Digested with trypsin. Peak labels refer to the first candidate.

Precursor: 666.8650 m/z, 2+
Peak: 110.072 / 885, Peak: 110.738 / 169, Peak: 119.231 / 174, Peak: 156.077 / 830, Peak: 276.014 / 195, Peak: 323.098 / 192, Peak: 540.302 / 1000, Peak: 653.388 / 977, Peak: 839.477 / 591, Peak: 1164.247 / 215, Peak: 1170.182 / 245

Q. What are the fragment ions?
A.
y1	156.077
b2	540.302
b3	653.388
b4	839.477
immonium H	110.072

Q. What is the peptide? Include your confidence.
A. [+229.1629]-YFLWPLQH
P(correct): 0.90
Next best: none

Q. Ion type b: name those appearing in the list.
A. b2, b3 and b4.

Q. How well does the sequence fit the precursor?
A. Since the calculated m/z is 666.8687, the error works out to -5.6 ppm.